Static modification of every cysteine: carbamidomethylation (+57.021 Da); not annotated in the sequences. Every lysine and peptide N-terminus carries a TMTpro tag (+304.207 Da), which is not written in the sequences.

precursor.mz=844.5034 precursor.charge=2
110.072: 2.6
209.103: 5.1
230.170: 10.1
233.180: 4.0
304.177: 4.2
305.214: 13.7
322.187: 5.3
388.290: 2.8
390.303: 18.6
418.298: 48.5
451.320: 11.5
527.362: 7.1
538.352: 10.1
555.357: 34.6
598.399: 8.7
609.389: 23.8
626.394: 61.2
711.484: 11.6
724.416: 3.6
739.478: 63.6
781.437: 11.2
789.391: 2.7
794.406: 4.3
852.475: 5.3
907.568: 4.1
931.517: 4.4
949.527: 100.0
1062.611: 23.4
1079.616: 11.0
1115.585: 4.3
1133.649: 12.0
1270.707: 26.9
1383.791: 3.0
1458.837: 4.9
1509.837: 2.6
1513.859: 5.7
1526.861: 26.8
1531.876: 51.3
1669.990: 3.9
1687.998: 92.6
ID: IHALPAGDASK (0.99)
Mods: only the fixed ones
Error: +0.5 ppm
Intensity explained: 83%
From protein: Filamin-C (FLNC, A0A9F5IMK9)
Position in protein: 1631-1641
Residues the ladder does not order: none
Fragment annotation: y_1 451.32, y_2 538.35, y_3 609.39, y_4 724.42, y_5 781.44, y_6 852.48, y_7 949.53, y_8 1062.61, y_9 1133.65, y_10 1270.71, b_1 418.30, b_2 555.36, b_3 626.39, b_4 739.48, b_6 907.57, b_8 1079.62, y_7-18 931.52, a_1 390.30, a_2 527.36, a_3 598.40, a_4 711.48, p 1688.00, internal-HA 209.10, internal-HAL 322.19, immonium H 110.07, cleaved tag 305.21

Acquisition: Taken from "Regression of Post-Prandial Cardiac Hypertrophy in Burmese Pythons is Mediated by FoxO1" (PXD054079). Organism(s): Python bivittatus. Recorded for this sample: material: heart ventricle tissue; mixed: pooled feeding timepoints (TMT multiplex). Protease: trypsin. Acquired on Q Exactive HF-X. The software merged each recognised isotope cluster into one peak at charge 1.